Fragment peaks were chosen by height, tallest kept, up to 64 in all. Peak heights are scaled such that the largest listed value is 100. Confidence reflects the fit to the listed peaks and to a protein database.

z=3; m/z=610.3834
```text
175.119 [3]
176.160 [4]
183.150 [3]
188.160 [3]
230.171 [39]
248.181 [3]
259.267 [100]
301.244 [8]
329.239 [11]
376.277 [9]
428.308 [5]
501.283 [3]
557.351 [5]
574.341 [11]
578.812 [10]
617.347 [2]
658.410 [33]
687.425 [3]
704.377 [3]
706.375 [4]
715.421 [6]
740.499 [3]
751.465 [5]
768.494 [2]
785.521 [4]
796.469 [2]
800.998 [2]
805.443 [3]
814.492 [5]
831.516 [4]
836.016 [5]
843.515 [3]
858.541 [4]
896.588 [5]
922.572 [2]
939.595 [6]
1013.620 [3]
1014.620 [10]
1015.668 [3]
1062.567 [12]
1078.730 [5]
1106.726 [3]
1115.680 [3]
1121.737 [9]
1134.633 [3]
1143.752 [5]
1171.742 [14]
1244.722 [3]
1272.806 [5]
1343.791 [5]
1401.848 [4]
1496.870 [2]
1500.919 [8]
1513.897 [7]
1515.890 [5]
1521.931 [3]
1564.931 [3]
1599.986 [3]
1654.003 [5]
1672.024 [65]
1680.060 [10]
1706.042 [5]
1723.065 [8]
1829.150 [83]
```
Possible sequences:
- [+229.1629]-VVEGTVK[+229.1629]PGQK[+229.1629] [fairly high, 90%]
PTMs: a TMT 6/10/11-plex tag on the N-terminus, a TMT 6/10/11-plex tag on K7 and a TMT 6/10/11-plex tag on K11
Calculated mass: 1828.1391 Da
Error: -5.8 ppm
Explained intensity: 40%
Backbone bonds with an ion: 7 of 10
Protein: Elongation factor 4 (lepA, P37949)
Location: 222-232
Taxon: Bacillus subtilis
Measured neutral mass: 1828.128 Da
Order not shown by the fragments: G4-T5, P8-Q10
Fragment matches:
- tag ion, 230.171
- a1, 301.244
- b1, 329.239
- y1, 376.277
- b2, 428.308
- b3, 557.351
- y4, 658.410
- a5, 687.425
- b5, 715.421
- b6, 814.492
- y5, 1015.668
- a7, 1143.752
- b7, 1171.742
- y8, 1272.806
- y9, 1401.848
- y10, 1500.919
- precursor, 1829.150

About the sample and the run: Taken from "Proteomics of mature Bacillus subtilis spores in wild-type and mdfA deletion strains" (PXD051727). The analysed material came from Bacillus subtilis PY79. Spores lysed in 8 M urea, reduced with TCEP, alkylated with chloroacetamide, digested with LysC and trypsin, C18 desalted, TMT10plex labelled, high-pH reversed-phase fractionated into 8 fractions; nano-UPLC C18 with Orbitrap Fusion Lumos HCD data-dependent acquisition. Recorded for this sample: strain: PY79; material: mature spores; extract: high pH reversed-phase peptide fraction; fraction: 5. Proteins were digested with trypsin.